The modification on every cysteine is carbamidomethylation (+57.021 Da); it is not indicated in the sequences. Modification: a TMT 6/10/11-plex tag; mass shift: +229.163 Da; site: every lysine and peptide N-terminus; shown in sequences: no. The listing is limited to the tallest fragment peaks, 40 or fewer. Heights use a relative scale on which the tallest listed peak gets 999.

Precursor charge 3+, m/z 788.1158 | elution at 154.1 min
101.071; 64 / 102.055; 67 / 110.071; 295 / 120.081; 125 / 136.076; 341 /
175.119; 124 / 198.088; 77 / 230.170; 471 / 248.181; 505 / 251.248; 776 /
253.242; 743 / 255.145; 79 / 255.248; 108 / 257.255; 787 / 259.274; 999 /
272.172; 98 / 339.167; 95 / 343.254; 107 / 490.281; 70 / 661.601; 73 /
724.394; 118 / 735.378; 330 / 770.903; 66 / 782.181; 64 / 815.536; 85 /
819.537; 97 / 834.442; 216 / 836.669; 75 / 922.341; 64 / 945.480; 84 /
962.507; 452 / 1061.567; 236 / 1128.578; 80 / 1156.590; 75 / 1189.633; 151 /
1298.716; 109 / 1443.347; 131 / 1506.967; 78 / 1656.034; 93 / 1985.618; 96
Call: LKDVMQQVQVYATQPR 99%
Mods: only the fixed ones
Mass error: +0.5 ppm
Protein match: U4/U6 small nuclear ribonucleoprotein Prp31 (MGAL_10B081863, A0A8B6HMH7)
Species: Mytilus galloprovincialis
Observed mass: 2361.326 Da
Interpreted peaks: {"immonium Q": 101.071, "immonium Y": 136.076, "y1": 175.119, "tag ion": 230.170, "y2-NH3": 255.145, "y2": 272.172, "b1": 343.254, "y6": 735.378, "b3": 815.536, "y7": 834.442, "y8-NH3": 945.480, "y8": 962.507, "y9": 1061.567, "y10": 1189.633}

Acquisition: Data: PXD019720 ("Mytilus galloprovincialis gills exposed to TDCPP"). The biological material was derived from Mytilus galloprovincialis. Proteolysis was carried out with trypsin. Instrument: LTQ Orbitrap Elite.